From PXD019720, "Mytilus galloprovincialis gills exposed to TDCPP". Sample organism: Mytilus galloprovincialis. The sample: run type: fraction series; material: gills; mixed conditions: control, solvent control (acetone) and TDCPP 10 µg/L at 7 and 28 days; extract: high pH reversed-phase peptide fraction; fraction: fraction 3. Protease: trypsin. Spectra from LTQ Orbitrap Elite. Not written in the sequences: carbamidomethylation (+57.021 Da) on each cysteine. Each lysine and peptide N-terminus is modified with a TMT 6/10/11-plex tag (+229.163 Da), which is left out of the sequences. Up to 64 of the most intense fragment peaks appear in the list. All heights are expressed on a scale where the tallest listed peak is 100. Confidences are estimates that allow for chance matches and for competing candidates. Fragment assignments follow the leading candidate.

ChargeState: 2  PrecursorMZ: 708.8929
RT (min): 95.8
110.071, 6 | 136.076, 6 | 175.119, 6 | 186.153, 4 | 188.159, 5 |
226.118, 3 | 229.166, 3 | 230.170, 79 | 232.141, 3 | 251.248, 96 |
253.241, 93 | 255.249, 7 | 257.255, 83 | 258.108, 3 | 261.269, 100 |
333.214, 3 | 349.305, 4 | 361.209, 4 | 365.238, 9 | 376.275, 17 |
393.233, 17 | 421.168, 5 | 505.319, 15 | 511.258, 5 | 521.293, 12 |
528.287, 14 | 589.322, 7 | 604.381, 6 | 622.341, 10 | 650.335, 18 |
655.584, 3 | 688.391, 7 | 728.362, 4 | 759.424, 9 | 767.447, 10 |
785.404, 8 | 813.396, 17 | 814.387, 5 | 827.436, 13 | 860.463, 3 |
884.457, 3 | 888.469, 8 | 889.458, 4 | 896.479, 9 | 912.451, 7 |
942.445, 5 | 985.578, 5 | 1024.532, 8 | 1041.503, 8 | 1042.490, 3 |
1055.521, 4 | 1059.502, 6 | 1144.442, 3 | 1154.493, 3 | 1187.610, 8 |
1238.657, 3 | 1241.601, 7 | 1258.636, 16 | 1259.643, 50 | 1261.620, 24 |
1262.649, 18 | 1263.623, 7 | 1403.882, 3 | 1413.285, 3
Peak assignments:
m/z 136.076: imm Y
m/z 230.170: whole tag
m/z 365.238: a1
m/z 376.275: y1
m/z 393.233: b1
m/z 505.319: y2
m/z 521.293: b2
m/z 604.381: y3
m/z 622.341: a3
m/z 650.335: b3
m/z 767.447: y4
m/z 785.404: a4
m/z 813.396: b4
m/z 896.479: y5
m/z 912.451: b5
m/z 1024.532: y6
m/z 1041.503: b6
Sequence: YQEYVEK
Estimated probability: 0.99
Other contenders: none
Calculated monoisotopic mass: 1415.7702 Da | Explained intensity: 28% | Backbone bonds with an ion: 6 of 6 | From protein: Epidermal growth factor receptor kinase substrate 8 (MGAL_10B049922, A0A8B6GM96) | Organism: Mytilus galloprovincialis